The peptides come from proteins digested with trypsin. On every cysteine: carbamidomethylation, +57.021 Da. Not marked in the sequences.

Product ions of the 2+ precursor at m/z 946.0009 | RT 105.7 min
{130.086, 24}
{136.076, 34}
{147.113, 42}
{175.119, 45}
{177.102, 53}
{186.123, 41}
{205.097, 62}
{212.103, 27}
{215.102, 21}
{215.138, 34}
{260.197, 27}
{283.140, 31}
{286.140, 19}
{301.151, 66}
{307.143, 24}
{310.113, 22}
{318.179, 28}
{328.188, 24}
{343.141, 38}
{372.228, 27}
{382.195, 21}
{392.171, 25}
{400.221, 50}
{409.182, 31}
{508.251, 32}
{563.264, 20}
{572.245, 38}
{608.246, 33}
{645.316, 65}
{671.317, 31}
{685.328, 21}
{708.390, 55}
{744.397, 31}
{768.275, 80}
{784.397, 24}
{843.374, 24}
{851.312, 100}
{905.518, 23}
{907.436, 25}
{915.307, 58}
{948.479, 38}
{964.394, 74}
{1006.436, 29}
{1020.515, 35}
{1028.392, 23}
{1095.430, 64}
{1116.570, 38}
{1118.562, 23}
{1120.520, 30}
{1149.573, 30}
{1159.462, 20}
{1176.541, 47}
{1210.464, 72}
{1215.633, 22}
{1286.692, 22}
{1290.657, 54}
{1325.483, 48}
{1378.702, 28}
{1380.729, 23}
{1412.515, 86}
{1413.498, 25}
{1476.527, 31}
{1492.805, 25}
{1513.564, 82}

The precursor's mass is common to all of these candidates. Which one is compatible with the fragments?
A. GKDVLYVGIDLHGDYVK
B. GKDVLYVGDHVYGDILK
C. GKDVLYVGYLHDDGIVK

Choice B, GKDVLYVGDHVYGDILK.

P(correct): 99%
Annotated peaks:
  147.113 y1+
  260.197 y2+
  708.390 y6+
  1116.570 y10+
  1215.633 y11+
  1378.702 y12+
  186.123 b2+
  301.151 b3+
  400.221 b4+
  130.086 y1-NH3+
  283.140 b3-H2O+
  136.076 imm(Y)